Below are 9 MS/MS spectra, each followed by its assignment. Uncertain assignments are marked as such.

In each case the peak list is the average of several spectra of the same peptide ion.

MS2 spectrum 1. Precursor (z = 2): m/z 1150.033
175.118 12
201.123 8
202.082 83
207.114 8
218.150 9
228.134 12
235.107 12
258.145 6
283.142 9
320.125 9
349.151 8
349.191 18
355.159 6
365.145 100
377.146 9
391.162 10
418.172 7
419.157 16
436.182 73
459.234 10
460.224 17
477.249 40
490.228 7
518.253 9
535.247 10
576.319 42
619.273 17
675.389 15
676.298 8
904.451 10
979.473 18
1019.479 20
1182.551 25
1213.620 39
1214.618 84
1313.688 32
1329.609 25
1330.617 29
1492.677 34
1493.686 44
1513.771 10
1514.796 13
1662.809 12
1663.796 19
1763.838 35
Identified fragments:
* 218.150 = y2
* 349.191 = y3
* 477.249 = y4
* 576.319 = y5
* 675.389 = y6
* 904.451 = y8
* 1019.479 = y9
* 1182.551 = y10
* 1329.609 = y11
* 1492.677 = y12
* 1662.809 = y14
* 1763.838 = y15
* 201.123 = y2-NH3
* 459.234 = y4-H2O
* 460.224 = y4-NH3
* 419.157 = b4-H2O
* 619.273 = b6-H2O
* 676.298 = b7-H2O
* 258.145 = internal VTG
* 1330.617 = y11 isotope
* 1493.686 = y12 isotope
* 1663.796 = y14 isotope
Proposed sequence: SN[+0.9840]YAVTGLYFYDNDVVQMAK (prob. 0.55); else SNYAVTGLYFYDN[+0.9840]DVVQMAK (prob. 0.45)
The fragments leave the site open.

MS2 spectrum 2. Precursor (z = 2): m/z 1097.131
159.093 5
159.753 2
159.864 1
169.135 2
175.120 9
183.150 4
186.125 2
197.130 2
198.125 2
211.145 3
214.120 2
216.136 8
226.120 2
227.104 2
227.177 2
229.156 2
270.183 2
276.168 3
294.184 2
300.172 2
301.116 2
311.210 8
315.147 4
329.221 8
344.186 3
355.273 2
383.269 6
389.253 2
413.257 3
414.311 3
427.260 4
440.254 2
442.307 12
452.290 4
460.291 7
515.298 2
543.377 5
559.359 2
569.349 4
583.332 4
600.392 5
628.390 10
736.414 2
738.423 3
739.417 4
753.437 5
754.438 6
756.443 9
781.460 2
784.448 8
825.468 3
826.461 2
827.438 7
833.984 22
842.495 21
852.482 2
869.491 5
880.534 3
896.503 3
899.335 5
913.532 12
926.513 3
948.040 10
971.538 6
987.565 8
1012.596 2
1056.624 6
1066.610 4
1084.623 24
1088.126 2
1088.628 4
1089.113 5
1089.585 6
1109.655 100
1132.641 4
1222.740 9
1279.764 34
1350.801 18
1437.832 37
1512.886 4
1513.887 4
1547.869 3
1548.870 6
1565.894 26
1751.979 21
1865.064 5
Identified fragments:
* 175.120 = y1
* 276.168 = y2
* 389.253 = y3
* 460.291 = y4
* 559.359 = y5
* 842.495 = y7
* 913.532 = y8
* 1012.596 = y9
* 1109.655 = y10
* 1222.740 = y11
* 1279.764 = y12
* 1350.801 = y13
* 1437.832 = y14
* 1565.894 = y15
* 1751.979 = y16
* 1865.064 = y17
* 216.136 = b2
* 329.221 = b3
* 442.307 = b4
* 628.390 = b5
* 756.443 = b6
* 971.538 = b9
* 1084.623 = b10
* 1547.869 = y15-H2O
* 1548.870 = y15-NH3
* 198.125 = b2-H2O
* 311.210 = b3-H2O
* 739.417 = b6-NH3
* 825.468 = b7-H2O
* 896.503 = b8-H2O
* 1066.610 = b10-H2O
* 414.311 = a4
* 600.392 = a5
* 1056.624 = a10
* 1088.126 = precursor-H2O++
* 1088.628 = precursor-NH3++
* 169.135 = internal PV-CO
* 183.150 = internal LP-CO
* 197.130 = internal PV
* 211.145 = internal LP
* 227.177 = internal LL
* 300.172 = internal LW
* 315.147 = internal WQ
* 355.273 = internal KLL
* 413.257 = internal LLW
* 159.093 = W immonium
* 826.461 = b7-H2O isotope
* 1089.113 = precursor-NH3++ isotope
Proposed sequence: SKLLWQSAGLPVAPWVALTR (prob. 0.99)
Elemental formula: C104H165N27O25 | Bond coverage: 17 of 19 | Residues the ladder does not order: S1-K2, P14-W15

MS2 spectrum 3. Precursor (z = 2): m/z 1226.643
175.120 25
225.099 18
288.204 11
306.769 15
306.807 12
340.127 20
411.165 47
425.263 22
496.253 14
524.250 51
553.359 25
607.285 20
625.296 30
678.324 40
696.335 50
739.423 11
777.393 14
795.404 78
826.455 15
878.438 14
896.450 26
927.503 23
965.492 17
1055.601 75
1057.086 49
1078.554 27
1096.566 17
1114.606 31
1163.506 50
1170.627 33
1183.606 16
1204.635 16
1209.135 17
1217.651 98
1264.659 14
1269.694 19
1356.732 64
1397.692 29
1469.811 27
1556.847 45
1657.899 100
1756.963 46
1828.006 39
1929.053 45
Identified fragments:
* 175.120 = y1
* 288.204 = y2
* 425.263 = y3
* 553.359 = y4
* 739.423 = y6
* 826.455 = y7
* 927.503 = y8
* 1055.601 = y9
* 1170.627 = y10
* 1269.694 = y11
* 1356.732 = y12
* 1469.811 = y13
* 1556.847 = y14
* 1657.899 = y15
* 1756.963 = y16
* 1828.006 = y17
* 1929.053 = y18
* 1057.086 = y20++
* 1114.606 = y21++
* 225.099 = b2
* 340.127 = b3
* 411.165 = b4
* 524.250 = b5
* 625.296 = b6
* 696.335 = b7
* 795.404 = b8
* 896.450 = b9
* 1096.566 = b11
* 1183.606 = b12
* 1397.692 = b14
* 607.285 = b6-H2O
* 678.324 = b7-H2O
* 777.393 = b8-H2O
* 878.438 = b9-H2O
* 1078.554 = b11-H2O
* 1264.659 = b13-H2O
* 496.253 = a5
* 1217.651 = precursor-H2O++
Proposed sequence: SHDALTAVTSLSVDKTSGEKHLR (prob. 0.99)
Elemental formula: C103H174N32O37 | Bond coverage: 20 of 22 | Residues the ladder does not order: S1-H2, G18-E19

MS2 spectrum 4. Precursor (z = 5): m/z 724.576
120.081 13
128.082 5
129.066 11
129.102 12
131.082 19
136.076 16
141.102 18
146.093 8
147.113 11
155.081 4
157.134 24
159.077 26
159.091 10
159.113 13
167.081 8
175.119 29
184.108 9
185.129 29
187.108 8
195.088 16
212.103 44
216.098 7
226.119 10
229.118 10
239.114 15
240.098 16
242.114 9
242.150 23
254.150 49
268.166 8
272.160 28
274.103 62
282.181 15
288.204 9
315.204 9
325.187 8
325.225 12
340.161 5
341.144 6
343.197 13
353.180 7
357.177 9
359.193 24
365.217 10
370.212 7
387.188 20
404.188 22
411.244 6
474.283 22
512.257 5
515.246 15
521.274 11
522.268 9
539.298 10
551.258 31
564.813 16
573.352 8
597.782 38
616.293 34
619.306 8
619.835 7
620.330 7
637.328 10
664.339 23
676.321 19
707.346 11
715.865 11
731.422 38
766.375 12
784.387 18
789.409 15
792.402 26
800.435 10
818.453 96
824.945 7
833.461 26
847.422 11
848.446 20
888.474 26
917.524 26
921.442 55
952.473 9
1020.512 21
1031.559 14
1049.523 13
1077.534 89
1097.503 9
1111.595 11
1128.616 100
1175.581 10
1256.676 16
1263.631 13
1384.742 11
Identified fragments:
* 175.119 = y1
* 288.204 = y2
* 474.283 = y3
* 573.352 = y4
* 731.422 = y6
* 818.453 = y7
* 917.524 = y8
* 1031.559 = y9
* 1128.616 = y10
* 564.813 = y10++
* 1256.676 = y11
* 1384.742 = y12
* 833.461 = y15++
* 159.077 = b2
* 274.103 = b3
* 387.188 = b4
* 515.246 = b5
* 616.293 = b6
* 784.387 = b8
* 952.473 = b10
* 800.435 = y7-H2O
* 1111.595 = y10-NH3
* 619.835 = y11-H2O++
* 620.330 = y11-NH3++
* 824.945 = y15-NH3++
* 766.375 = b8-H2O
* 131.082 = a2
* 359.193 = a4
* 157.134 = internal AI-CO
* 159.113 = internal VS-CO
* 184.108 = internal PN-CO
* 185.129 = internal AI
* 187.108 = internal VS
* 212.103 = internal PN
* 216.098 = internal NT
* 226.119 = internal QP
* 229.118 = internal DI
* 242.150 = internal IQ
* 254.150 = internal ISA-H2O
* 272.160 = internal ISA
* 282.181 = internal PAI
* 325.187 = internal IQT-H2O
* 340.161 = internal QPN
* 343.197 = internal IQT
* 357.177 = internal DIQ
* 370.212 = internal IQQ
* 522.268 = internal PAPAAN
* 159.091 = W immonium
Proposed sequence: SADIQTPAPAANTSISATQQPAIQQPNVSGTVWIR (prob. 0.99)
Elemental formula: C156H252N46O53 | Bond coverage: 19 of 34 | Residues the ladder does not order: S1-A2, P7-A8, P9-A10, A11-Q20, P21-I23, G30-T31

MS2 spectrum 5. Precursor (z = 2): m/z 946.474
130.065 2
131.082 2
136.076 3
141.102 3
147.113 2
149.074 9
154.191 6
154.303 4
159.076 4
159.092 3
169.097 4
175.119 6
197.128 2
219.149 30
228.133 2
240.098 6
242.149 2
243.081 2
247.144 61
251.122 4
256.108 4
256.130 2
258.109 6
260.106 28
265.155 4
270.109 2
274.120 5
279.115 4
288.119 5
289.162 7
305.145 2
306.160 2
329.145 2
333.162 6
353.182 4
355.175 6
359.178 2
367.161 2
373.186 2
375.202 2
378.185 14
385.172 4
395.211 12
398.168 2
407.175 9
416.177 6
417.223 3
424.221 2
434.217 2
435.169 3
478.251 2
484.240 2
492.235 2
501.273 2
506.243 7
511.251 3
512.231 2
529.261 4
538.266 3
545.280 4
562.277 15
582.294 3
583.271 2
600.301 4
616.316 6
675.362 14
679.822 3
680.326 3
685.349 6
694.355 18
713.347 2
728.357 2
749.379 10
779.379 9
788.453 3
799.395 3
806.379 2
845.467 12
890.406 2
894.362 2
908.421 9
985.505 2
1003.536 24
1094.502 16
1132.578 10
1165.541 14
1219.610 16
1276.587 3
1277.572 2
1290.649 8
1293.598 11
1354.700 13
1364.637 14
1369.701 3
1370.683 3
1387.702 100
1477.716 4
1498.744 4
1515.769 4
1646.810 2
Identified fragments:
* 175.119 = y1
* 289.162 = y3
* 417.223 = y4
* 545.280 = y5
* 616.316 = y6
* 779.379 = y7
* 159.076 = b2
* 288.119 = b3
* 416.177 = b4
* 529.261 = b5
* 600.301 = b6
* 728.357 = b7
* 799.395 = b8
* 270.109 = b3-H2O
* 398.168 = b4-H2O
* 511.251 = b5-H2O
* 512.231 = b5-NH3
* 582.294 = b6-H2O
* 583.271 = b6-NH3
* 131.082 = a2
* 501.273 = a5
* 136.076 = Y immonium
* 159.092 = W immonium
Proposed sequence: SAEQLAQAWKYAQQGGR (prob. 0.90)
Elemental formula: C82H126N26O26 | Bond coverage: 13 of 16 | Residues the ladder does not order: S1-A2, W9-K10

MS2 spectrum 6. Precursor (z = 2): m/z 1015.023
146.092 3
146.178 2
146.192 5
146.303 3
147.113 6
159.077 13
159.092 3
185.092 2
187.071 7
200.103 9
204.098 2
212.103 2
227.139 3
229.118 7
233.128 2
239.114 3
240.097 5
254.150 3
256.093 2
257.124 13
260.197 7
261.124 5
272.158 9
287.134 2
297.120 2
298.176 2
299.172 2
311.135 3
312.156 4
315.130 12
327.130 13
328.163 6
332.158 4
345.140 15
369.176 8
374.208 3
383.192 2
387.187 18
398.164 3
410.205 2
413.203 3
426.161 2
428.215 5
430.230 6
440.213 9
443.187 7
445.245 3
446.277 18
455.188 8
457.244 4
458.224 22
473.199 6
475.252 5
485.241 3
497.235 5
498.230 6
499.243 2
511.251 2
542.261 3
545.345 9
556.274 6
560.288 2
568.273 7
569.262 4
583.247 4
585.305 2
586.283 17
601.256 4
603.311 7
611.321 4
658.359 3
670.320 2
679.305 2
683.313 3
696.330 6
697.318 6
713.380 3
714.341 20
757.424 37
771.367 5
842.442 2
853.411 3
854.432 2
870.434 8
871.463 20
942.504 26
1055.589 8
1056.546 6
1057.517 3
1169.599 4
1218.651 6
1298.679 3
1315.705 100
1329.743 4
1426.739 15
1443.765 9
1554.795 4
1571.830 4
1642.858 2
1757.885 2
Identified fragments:
* 147.113 = y1
* 260.197 = y2
* 446.277 = y3
* 545.345 = y4
* 757.424 = y6
* 871.463 = y7
* 942.504 = y8
* 1055.589 = y9
* 1218.651 = y10
* 1315.705 = y11
* 658.359 = y11++
* 1443.765 = y12
* 1571.830 = y13
* 1642.858 = y14
* 1757.885 = y15
* 159.077 = b2
* 272.158 = b3
* 387.187 = b4
* 458.224 = b5
* 586.283 = b6
* 714.341 = b7
* 1298.679 = y11-NH3
* 1426.739 = y12-NH3
* 713.380 = y12-H2O++
* 1554.795 = y13-NH3
* 870.434 = y15-H2O++
* 254.150 = b3-H2O
* 369.176 = b4-H2O
* 440.213 = b5-H2O
* 568.273 = b6-H2O
* 569.262 = b6-NH3
* 696.330 = b7-H2O
* 697.318 = b7-NH3
* 430.230 = a5
* 187.071 = internal DA
* 200.103 = internal AQ
* 212.103 = internal NP
* 229.118 = internal ID
* 233.128 = internal PY-CO
* 257.124 = internal QQ
* 261.124 = internal PY
* 299.172 = internal IAN
* 312.156 = internal PDV
* 315.130 = internal DAQ
* 327.130 = internal NPD
* 328.163 = internal AQQ
* 374.208 = internal PYI
* 398.164 = internal ANPD
* 428.215 = internal IDAQ
* 443.187 = internal DAQQ
* 445.245 = internal PYIA
* 498.230 = internal PDVW
* 611.321 = internal PDVWL
* 159.092 = W immonium
Proposed sequence: SAIDAQQPYIANPDVWLK (prob. 0.99)
Elemental formula: C93H141N23O28 | Bond coverage: 15 of 17 | Residues the ladder does not order: S1-A2, P13-D14

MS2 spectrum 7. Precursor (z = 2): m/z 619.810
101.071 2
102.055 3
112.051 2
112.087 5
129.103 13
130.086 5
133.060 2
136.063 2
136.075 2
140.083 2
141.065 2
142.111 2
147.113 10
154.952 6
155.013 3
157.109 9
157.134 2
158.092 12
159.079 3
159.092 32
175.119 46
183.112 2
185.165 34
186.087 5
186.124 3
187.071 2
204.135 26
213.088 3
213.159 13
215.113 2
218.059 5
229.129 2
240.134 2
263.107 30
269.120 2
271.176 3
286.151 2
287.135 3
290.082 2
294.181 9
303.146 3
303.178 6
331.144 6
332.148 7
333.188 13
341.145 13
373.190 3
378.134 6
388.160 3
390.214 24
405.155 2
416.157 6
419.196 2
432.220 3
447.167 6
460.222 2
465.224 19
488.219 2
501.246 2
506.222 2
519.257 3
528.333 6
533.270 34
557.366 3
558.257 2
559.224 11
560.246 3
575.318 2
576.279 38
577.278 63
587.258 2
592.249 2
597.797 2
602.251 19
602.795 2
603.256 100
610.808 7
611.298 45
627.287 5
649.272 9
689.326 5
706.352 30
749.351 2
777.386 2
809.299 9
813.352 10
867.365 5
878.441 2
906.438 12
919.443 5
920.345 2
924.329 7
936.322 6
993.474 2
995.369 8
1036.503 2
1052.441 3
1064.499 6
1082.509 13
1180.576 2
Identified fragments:
* 175.119 = y1
* 333.188 = y3
* 533.270 = y5
* 749.351 = y7
* 919.443 = y9
* 460.222 = y9++
* 1082.509 = y10
* 706.352 = b6
* 777.386 = b7
* 906.438 = b8
* 993.474 = b9
* 1064.499 = b10
* 157.109 = y1-H2O
* 158.092 = y1-NH3
* 229.129 = y2-NH3
* 303.146 = b2-NH3
* 373.190 = b3-H2O
* 689.326 = b6-NH3
* 488.219 = b9-H2O++
* 878.441 = a8
* 1036.503 = a10
* 610.808 = precursor-H2O++
* 611.298 = precursor-NH3++
* 102.055 = E immonium
* 112.087 = R-NH3 immonium
* 136.075 = Y immonium
Proposed sequence: RYAVTDAESAR (prob. 0.99)
Elemental formula: C51H83N17O19 | Bond coverage: 8 of 10 | Residues the ladder does not order: A3-V4, T5-D6

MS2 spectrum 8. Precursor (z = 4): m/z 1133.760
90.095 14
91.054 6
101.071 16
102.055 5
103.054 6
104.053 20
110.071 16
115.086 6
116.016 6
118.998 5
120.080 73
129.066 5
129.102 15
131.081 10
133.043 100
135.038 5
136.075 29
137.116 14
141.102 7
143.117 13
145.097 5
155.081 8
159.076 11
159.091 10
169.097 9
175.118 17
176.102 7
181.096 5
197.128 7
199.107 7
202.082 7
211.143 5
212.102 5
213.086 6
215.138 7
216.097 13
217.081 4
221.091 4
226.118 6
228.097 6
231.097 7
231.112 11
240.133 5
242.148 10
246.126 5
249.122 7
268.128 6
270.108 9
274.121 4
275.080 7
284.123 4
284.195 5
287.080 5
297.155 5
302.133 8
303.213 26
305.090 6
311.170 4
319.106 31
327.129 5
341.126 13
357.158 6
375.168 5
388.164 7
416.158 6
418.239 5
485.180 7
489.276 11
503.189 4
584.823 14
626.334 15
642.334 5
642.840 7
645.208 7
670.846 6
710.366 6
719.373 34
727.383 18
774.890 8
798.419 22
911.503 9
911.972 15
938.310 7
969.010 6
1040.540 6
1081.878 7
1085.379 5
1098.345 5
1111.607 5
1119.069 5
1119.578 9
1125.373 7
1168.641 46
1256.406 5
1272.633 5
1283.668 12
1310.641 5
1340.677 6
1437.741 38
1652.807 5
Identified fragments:
* 303.213 = y2
* 418.239 = y3
* 489.276 = y4
* 626.334 = y5
* 727.383 = y6
* 798.419 = y7
* 911.503 = y8
* 1111.607 = y10
* 1168.641 = y11
* 584.823 = y11++
* 1283.668 = y12
* 642.334 = y12++
* 1340.677 = y13
* 670.846 = y13++
* 1437.741 = y14
* 719.373 = y14++
* 911.972 = y18++
* 1119.069 = y22++
* 129.102 = y1-H2O
* 774.890 = y15-NH3++
* 242.148 = internal ALG
* 270.108 = internal PGN[+0.9840]
* 284.123 = internal TEA-H2O
* 284.195 = internal LGL
* 302.133 = internal TEA
* 327.129 = internal PGN[+0.9840]G
* 357.158 = internal C[+57.0215]LT-H2O
* 375.168 = internal C[+57.0215]LT
* 388.164 = internal NC[+57.0215]L
* 101.071 = Q immonium
* 102.055 = E immonium
* 104.053 = M immonium
* 110.071 = H immonium
* 120.080 = F immonium
* 133.043 = C(cam) immonium
* 1119.578 = y22++ isotope
Proposed sequence: RSACPTCGSCSGM[+15.9949]FTANSMNC[+57.0215]LTEALGLSQPGN[+0.9840]GSLLATHADRK (prob. 0.50); else RSACPTCGSCSGMFTANSM[+15.9949]NC[+57.0215]LTEALGLSQPGN[+0.9840]GSLLATHADRK (prob. 0.40)
The fragments leave the site open.

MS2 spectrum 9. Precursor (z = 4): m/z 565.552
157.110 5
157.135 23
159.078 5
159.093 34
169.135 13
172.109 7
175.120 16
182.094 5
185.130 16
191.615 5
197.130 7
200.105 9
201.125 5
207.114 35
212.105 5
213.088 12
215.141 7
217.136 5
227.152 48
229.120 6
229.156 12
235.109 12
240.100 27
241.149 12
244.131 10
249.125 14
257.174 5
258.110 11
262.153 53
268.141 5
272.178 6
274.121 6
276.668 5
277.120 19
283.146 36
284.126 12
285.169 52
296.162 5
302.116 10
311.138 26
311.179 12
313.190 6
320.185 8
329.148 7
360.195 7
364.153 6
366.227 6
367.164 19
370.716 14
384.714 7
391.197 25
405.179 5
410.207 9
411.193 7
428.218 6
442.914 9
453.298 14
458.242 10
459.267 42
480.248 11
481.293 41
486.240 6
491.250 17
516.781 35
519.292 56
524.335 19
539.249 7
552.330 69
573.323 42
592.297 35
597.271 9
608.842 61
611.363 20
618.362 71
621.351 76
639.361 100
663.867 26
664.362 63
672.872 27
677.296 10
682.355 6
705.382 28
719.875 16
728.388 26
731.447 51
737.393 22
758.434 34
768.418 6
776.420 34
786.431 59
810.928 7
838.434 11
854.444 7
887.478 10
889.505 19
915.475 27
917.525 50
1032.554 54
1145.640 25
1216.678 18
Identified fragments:
* 175.120 = y1
* 262.153 = y2
* 391.197 = y3
* 519.292 = y4
* 618.362 = y5
* 731.447 = y6
* 366.227 = y6++
* 917.525 = y7
* 459.267 = y7++
* 1032.554 = y8
* 516.781 = y8++
* 1145.640 = y9
* 573.323 = y9++
* 1216.678 = y10
* 608.842 = y10++
* 672.872 = y11++
* 737.393 = y12++
* 810.928 = y13++
* 854.444 = y14++
* 285.169 = b2
* 191.615 = b3++
* 481.293 = b4
* 241.149 = b4++
* 552.330 = b5
* 276.668 = b5++
* 639.361 = b6
* 320.185 = b6++
* 786.431 = b7
* 915.475 = b8
* 458.242 = b8++
* 157.110 = y1-H2O
* 663.867 = y11-H2O++
* 664.362 = y11-NH3++
* 728.388 = y12-H2O++
* 268.141 = b2-NH3
* 621.351 = b6-H2O
* 311.179 = b6-H2O++
* 768.418 = b7-H2O
* 384.714 = b7-H2O++
* 257.174 = a2
* 453.298 = a4
* 524.335 = a5
* 611.363 = a6
* 758.434 = a7
* 887.478 = a8
* 157.135 = internal AL-CO
* 159.078 = internal AS
* 169.135 = internal PV-CO
* 172.109 = internal QA-CO
* 185.130 = internal AL
* 197.130 = internal PV
* 200.105 = internal QA
* 201.125 = internal LD-CO
* 207.114 = internal SF-CO
* 229.120 = internal LD
* 235.109 = internal SF
* 240.100 = internal EQ-H2O
* 249.125 = internal FE-CO
* 258.110 = internal EQ
* 274.121 = internal DW-CO
* 277.120 = internal FE
* 302.116 = internal DW
* 311.138 = internal EQA-H2O
* 313.190 = internal QAL
* 329.148 = internal EQA
* 364.153 = internal SFE
* 405.179 = internal FEQ
* 428.218 = internal QALD
* 486.240 = internal ALDW
* 159.093 = W immonium
Proposed sequence: RQPVASFEQALDWLVKESR (prob. 0.99)
Elemental formula: C101H159N29O30 | Bond coverage: 17 of 18 | Residues the ladder does not order: R1-Q2

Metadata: Source species: Escherichia coli. Fragmentation | HCD.